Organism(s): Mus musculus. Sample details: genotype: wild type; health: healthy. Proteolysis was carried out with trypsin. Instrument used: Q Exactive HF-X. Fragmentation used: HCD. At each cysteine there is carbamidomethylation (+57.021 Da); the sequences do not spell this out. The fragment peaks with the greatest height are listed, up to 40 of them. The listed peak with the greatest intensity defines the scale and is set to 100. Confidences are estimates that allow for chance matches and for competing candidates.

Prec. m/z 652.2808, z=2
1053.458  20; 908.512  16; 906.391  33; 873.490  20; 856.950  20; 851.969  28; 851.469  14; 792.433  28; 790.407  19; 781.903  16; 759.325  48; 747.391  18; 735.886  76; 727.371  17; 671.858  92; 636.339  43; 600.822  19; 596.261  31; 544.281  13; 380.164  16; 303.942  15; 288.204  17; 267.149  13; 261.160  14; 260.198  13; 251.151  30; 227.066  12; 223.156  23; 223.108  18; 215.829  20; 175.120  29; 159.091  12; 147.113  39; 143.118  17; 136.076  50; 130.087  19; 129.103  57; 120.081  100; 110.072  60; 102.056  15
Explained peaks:
| m/z | ion |
|---|---|
| 175.120 | y1 +R |
| 596.261 | y5 |
| 759.325 | y6 +Y |
| 380.164 | y6++ |
| 906.391 | y7 +F |
| 1053.458 | y8 +F |
| 223.108 | a2 |
| 120.081 | Imm-F |
| 136.076 | Imm-Y |
Sequences that fit:
- YSFFYGCGFR [0.99]
Chemical formula: C63H78N14O15S | Explained intensity: 30% | Bonds covered: 5 of 9 | Species: Mus musculus